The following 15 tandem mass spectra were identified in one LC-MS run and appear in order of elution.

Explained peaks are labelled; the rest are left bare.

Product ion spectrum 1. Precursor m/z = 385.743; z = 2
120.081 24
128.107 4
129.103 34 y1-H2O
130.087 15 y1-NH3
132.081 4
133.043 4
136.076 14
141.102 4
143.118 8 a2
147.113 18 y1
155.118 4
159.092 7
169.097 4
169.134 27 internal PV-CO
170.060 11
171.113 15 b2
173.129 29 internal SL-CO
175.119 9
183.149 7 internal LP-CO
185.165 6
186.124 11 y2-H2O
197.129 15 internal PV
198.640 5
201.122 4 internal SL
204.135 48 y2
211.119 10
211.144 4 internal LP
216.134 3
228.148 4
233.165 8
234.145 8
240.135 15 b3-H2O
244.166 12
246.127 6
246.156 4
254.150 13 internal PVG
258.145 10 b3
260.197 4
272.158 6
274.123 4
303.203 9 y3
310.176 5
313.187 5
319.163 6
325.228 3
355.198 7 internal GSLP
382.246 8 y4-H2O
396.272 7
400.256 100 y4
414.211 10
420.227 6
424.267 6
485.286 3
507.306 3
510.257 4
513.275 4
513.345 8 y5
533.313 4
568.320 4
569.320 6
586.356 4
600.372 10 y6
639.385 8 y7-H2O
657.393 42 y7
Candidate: IGSLPVGK (99%)

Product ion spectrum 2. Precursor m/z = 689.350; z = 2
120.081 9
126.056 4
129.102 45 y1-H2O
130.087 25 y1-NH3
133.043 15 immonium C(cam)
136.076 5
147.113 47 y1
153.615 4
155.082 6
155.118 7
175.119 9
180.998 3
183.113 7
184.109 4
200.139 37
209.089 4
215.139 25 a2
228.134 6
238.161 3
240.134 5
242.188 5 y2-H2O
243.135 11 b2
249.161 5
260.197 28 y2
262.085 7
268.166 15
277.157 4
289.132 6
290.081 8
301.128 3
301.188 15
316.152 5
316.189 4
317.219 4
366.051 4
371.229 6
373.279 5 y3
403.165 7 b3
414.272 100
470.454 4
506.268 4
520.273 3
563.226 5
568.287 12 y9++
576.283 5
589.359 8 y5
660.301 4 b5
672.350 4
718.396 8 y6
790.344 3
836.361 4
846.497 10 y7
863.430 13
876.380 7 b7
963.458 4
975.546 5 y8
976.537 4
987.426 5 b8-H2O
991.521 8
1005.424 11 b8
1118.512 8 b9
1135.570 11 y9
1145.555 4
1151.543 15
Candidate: LEC(cam)EKESEILK (99%)

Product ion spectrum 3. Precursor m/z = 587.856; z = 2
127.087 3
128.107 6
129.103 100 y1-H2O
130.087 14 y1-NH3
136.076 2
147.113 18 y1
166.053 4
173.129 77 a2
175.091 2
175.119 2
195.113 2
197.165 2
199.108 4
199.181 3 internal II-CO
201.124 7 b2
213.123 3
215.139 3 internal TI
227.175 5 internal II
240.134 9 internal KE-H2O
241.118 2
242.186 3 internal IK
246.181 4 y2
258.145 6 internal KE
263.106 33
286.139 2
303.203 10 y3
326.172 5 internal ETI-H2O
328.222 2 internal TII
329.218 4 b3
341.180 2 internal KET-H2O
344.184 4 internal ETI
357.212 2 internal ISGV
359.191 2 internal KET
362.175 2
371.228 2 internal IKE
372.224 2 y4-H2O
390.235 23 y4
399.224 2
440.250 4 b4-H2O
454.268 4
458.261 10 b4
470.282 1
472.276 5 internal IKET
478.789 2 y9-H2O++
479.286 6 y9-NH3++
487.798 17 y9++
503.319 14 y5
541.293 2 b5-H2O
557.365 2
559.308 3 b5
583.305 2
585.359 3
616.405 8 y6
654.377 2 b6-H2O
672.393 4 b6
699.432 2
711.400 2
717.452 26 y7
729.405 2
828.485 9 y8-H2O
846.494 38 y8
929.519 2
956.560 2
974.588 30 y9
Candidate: SIKETIISGVK (99%)

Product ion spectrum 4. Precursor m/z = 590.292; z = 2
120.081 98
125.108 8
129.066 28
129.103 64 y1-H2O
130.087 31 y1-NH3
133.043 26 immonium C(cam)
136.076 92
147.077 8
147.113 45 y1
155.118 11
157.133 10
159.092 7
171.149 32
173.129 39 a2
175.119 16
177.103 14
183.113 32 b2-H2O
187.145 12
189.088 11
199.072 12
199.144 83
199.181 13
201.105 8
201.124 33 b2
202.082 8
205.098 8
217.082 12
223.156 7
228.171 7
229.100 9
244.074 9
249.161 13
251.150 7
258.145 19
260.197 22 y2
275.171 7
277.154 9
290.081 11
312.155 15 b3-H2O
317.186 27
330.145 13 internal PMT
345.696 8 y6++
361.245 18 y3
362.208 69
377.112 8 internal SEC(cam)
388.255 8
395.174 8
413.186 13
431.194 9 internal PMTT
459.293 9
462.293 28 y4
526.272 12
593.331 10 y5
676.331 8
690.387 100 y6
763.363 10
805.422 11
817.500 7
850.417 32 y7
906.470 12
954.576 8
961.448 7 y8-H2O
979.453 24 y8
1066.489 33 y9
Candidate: LSEC(cam)PMTTLK (99%)

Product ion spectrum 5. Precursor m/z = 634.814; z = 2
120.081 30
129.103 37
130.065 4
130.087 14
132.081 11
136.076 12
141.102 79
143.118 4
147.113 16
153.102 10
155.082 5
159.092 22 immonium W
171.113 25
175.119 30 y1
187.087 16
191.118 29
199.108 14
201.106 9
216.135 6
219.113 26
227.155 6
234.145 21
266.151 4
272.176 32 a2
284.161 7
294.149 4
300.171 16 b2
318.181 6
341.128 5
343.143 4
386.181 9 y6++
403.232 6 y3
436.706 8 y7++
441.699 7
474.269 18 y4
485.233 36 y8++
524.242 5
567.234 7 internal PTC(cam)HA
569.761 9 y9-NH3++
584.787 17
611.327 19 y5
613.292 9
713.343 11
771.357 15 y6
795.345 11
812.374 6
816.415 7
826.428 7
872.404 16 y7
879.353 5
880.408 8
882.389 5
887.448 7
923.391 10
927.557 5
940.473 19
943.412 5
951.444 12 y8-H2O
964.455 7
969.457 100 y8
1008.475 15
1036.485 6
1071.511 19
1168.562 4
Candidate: IWPTC(cam)HALDR (99%)

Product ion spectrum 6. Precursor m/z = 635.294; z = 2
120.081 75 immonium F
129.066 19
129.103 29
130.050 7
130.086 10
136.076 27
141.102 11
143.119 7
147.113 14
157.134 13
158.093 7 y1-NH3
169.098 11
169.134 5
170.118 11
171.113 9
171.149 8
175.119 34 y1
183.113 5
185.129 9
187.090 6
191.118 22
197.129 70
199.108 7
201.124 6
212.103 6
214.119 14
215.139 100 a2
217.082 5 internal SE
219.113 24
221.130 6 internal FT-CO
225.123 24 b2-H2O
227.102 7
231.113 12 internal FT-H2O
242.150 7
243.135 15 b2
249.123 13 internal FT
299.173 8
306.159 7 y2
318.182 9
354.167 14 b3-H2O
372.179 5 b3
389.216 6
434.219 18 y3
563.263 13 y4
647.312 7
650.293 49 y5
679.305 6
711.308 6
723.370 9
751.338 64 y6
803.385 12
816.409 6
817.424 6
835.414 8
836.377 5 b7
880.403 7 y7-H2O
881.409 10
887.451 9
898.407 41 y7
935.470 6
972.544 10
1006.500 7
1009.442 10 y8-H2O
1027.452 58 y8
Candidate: EIEFTSEQMR (99%)

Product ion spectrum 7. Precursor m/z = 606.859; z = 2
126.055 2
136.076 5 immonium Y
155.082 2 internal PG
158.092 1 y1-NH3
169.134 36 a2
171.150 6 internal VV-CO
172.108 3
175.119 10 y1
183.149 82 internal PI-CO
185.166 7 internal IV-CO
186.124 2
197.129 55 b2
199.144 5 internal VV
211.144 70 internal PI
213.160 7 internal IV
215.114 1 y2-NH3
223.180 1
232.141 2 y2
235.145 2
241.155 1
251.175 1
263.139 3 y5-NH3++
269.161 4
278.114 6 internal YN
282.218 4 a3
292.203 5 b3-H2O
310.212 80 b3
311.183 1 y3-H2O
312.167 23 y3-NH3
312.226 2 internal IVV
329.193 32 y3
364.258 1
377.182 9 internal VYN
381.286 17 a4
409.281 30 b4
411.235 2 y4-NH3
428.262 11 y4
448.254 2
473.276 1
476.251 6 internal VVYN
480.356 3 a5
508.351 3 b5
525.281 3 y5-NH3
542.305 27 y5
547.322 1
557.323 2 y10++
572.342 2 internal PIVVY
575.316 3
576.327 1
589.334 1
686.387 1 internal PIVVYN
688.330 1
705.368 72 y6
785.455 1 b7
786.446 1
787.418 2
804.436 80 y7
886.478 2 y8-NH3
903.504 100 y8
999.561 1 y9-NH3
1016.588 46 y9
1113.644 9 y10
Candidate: VPIVVYNVPGR (99%)

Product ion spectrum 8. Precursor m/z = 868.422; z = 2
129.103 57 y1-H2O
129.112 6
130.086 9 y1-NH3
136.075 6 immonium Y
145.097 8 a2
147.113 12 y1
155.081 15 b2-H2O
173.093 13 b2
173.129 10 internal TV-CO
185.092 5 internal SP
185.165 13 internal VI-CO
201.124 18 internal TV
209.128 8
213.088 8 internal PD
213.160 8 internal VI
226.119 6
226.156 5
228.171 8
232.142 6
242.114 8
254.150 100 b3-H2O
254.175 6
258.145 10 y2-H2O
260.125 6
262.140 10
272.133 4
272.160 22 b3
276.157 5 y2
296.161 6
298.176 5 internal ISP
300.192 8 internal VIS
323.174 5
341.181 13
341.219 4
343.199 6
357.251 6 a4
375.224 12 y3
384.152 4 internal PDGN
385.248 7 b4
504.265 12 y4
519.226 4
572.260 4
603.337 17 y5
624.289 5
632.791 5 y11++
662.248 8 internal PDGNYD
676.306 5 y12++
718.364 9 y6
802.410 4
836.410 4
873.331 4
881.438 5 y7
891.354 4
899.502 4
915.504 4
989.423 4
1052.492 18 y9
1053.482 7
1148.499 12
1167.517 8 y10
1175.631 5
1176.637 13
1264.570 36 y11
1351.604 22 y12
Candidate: ATVISPDGNYDVEVEK (99%)

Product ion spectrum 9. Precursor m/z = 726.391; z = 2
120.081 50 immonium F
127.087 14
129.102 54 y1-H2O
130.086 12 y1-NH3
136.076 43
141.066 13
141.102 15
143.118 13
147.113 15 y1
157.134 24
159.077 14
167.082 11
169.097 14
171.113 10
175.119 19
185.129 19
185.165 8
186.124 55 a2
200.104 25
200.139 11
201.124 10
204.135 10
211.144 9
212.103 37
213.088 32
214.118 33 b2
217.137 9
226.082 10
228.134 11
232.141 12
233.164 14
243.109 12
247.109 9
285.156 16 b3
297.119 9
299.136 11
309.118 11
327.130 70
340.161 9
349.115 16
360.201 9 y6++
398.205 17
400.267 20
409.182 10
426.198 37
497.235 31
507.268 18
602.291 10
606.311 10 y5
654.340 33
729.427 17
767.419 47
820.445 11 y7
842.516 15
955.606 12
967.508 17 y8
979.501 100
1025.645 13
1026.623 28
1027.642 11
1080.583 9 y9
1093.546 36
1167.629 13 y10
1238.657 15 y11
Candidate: NVASLFTLSEDKK (99%)
Likely interfering peptide: GTAQNPDIFFQGR [z=2] - b2 159.08, y1 175.12, y2 232.14, y4 507.27, y5 654.34, y6 767.42, y8 979.50, y9 1093.55

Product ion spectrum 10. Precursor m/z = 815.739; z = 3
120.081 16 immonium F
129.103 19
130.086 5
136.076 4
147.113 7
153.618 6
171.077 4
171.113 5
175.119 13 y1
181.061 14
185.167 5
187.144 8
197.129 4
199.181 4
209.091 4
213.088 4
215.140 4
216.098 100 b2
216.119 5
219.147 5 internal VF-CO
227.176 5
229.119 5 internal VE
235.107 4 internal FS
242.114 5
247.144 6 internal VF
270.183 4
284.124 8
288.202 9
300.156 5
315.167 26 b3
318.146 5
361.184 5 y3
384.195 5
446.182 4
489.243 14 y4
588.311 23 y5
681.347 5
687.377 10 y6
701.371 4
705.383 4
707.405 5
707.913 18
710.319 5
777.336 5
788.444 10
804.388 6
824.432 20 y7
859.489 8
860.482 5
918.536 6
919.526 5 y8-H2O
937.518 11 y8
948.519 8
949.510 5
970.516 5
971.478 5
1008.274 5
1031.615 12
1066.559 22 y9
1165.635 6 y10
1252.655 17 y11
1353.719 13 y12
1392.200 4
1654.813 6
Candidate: SQVFSTAADGQTSVEIHVVQGER (99%)

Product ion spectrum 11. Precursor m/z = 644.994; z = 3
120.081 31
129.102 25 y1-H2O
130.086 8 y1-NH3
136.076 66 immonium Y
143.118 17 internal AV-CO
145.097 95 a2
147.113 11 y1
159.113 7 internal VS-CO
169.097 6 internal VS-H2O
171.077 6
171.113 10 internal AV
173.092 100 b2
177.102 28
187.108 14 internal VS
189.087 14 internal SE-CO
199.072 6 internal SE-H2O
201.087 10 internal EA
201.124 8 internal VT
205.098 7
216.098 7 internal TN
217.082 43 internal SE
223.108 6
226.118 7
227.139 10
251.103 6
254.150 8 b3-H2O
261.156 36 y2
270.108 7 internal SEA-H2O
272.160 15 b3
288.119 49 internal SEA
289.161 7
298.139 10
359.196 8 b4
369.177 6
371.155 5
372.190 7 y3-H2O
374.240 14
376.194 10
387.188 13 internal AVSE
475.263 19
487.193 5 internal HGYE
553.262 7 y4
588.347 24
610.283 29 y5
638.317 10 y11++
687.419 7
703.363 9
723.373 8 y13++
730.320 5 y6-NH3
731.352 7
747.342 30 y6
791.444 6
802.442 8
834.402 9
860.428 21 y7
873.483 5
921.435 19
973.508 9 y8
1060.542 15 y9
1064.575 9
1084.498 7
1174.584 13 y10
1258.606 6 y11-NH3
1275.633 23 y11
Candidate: TAVSEAVTNSIIHGYENK (99%)

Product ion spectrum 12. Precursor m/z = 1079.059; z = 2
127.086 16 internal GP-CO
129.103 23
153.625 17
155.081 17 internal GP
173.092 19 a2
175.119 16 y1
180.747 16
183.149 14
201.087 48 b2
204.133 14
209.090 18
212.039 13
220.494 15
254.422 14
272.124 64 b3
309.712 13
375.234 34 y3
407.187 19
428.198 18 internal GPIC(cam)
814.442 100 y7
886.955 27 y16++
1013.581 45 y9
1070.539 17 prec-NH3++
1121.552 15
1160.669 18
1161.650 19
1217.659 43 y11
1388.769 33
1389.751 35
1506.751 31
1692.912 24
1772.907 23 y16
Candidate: AEAIGPIC(cam)QGFAKPINDLSR (90%)

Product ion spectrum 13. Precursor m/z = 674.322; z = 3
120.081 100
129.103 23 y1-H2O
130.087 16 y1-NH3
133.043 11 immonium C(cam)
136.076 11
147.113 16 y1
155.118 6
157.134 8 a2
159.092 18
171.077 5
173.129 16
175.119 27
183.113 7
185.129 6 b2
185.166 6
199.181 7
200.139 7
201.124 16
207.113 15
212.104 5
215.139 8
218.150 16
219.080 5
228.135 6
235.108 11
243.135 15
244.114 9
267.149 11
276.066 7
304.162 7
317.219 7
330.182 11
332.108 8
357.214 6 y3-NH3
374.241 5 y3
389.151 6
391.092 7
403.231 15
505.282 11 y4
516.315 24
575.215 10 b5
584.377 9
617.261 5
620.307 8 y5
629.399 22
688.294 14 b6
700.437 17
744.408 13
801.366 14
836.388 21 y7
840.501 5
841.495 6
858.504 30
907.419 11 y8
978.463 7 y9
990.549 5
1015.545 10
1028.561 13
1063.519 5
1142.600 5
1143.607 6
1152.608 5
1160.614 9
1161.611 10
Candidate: LADC(cam)DLIIEAASEDMNIK (99%)
Likely interfering peptide: KGLATLC(cam)IGGGMGTALIVER [z=3] - y1 175.12, y2 304.16, y3 403.23, y4 516.32, b6 584.38, y5 629.40, y6 700.44, b7 744.41, y8 858.50, b11 1028.56, y12 1160.61

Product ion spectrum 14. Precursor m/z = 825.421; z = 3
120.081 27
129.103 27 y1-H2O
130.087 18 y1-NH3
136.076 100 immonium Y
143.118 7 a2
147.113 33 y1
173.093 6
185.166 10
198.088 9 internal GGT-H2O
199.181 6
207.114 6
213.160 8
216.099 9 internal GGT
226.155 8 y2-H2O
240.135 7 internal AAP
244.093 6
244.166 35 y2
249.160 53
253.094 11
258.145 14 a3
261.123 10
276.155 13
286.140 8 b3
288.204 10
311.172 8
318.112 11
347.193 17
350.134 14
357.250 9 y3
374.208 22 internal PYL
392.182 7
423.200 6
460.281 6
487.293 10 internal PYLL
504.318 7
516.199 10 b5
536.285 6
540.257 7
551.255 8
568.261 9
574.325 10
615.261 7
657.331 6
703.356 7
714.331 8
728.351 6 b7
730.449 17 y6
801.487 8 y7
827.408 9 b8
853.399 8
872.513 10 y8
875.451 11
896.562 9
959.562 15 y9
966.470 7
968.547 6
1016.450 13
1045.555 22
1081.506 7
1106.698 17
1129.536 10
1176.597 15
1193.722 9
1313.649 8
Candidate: IGDDDIVVVGGTENMSAAPYLLPK (90%)

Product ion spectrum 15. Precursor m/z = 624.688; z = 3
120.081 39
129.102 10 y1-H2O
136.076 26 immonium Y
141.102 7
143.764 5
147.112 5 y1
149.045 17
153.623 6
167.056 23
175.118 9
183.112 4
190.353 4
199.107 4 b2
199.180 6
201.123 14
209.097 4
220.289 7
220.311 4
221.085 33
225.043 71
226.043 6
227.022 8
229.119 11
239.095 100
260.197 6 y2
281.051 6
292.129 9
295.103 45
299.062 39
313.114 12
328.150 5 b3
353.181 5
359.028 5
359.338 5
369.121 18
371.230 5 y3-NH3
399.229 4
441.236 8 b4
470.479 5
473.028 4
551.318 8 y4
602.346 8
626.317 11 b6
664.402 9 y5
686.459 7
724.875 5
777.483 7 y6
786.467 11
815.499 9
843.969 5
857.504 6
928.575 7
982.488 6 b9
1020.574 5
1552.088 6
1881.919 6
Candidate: TPEIANLQDLLIYQLK (90%)

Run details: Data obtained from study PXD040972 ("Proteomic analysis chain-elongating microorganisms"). Peptides were produced with trypsin as the protease. Which instrument and fragmentation? Q Exactive and HCD.